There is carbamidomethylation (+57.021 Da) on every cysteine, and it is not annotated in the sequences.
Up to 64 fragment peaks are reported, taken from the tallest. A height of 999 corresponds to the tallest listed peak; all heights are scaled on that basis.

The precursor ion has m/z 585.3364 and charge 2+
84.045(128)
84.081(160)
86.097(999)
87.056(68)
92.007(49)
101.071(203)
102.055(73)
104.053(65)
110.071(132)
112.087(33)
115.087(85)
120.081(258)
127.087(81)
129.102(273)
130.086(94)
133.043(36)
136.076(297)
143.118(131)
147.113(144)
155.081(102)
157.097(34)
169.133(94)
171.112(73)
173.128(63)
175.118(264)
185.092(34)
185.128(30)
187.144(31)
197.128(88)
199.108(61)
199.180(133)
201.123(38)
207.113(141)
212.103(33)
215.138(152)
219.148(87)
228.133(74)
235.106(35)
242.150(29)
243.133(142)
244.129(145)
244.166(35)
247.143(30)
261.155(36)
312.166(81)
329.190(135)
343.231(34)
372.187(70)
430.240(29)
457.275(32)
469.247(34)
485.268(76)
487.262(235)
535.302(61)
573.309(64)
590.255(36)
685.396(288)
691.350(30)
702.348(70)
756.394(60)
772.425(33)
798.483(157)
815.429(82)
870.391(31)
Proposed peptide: SGVQLVVGTPGR (firm)
Modified residues: none; Molecular formula: C50H88N16O16; Calculated monoisotopic mass: 1168.6564 Da; Mass error: +1.6 ppm; Cleavages seen: 7 of 11
Assignments: imm Q-17 at 84.045 | imm L/I at 86.097 | imm Q at 101.071 | imm R-17 at 112.087 | y1 at 175.118 | b3 at 244.129 | y3-17 at 312.166 | y3 at 329.190 | b4 at 372.187 | y4 at 430.240 | a5 at 457.275 | y5-18 at 469.247 | b5 at 485.268 | y5 at 487.262 | y7 at 685.396 | y8 at 798.483

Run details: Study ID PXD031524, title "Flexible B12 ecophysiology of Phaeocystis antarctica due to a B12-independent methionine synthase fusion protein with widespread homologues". Source species: Phaeocystis antarctica. Cleaved with trypsin. Measured on Q Exactive.